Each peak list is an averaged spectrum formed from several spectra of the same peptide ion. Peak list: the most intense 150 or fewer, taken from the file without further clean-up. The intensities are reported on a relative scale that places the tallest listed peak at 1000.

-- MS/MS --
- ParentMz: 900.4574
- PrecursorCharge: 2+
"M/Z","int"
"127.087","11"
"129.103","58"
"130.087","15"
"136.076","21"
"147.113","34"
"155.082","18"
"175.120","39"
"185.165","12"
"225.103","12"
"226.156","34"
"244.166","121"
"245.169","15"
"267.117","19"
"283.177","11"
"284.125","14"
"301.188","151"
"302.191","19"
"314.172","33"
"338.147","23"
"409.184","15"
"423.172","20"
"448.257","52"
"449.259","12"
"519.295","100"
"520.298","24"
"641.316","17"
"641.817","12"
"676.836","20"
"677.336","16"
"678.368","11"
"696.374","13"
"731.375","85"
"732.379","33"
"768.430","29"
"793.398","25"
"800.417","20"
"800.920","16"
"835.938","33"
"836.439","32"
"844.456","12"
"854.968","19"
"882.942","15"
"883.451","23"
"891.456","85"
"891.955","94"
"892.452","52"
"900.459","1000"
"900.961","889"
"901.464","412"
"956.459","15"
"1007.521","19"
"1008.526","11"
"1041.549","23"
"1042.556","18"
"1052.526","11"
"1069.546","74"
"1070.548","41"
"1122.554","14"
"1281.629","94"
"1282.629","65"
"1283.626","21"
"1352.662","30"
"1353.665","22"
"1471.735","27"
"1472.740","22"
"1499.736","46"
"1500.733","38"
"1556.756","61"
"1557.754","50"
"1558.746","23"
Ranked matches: {"EAHALRDYLPDAFGPK": "99%"}
Matched intensity: 95%; Bond coverage: 13 of 15; Protein: Cytidine deaminase (cdd, P0ABF6); Residues whose order the peaks leave open: L5-R6, P10-D11
Peaks accounted for: 127.087 -> int GP-CO | 129.103 -> y1-H2O | 130.087 -> y1-NH3 | 136.076 -> Imm-Y | 147.113 -> y1 | 155.082 -> int GP | 226.156 -> y2-H2O | 244.166 -> y2 | 245.169 -> y2+i | 283.177 -> y3-H2O | 284.125 -> int PDA | 301.188 -> y3 | 302.191 -> y3+i | 338.147 -> b3 | 409.184 -> b4 | 448.257 -> y4 | 449.259 -> y4+i | 519.295 -> y5 | 520.298 -> y5+i | 641.316 -> b11²⁺ | 641.817 -> b11²⁺+i | 676.836 -> b12²⁺ | 677.336 -> b12²⁺+i | 678.368 -> b6 | 696.374 -> y12²⁺ | 731.375 -> y7 | 732.379 -> y7+i | 793.398 -> b7 | 800.417 -> y14²⁺ | 800.920 -> y14²⁺+i | 835.938 -> y15²⁺ | 836.439 -> y15²⁺+i | 844.456 -> y8 | 891.456 -> precursor-H2O²⁺ | 891.955 -> precursor-H2O²⁺+i | 892.452 -> precursor-H2O²⁺+2i | 900.459 -> precursor²⁺ | 900.961 -> precursor²⁺+i | 901.464 -> precursor²⁺+2i | 956.459 -> b8 | 1007.521 -> y9 | 1008.526 -> y9+i | 1041.549 -> a9 | 1042.556 -> a9+i | 1052.526 -> b9-NH3 | 1069.546 -> b9 | 1070.548 -> b9+i | 1122.554 -> y10 | 1281.629 -> b11 | 1282.629 -> b11+i | 1283.626 -> b11+2i | 1352.662 -> b12 | 1353.665 -> b12+i | 1471.735 -> a13 | 1472.740 -> a13+i | 1499.736 -> b13 | 1500.733 -> b13+i | 1556.756 -> b14 | 1557.754 -> b14+i | 1558.746 -> b14+2i

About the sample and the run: The sample was obtained from Escherichia coli. These are HCD spectra.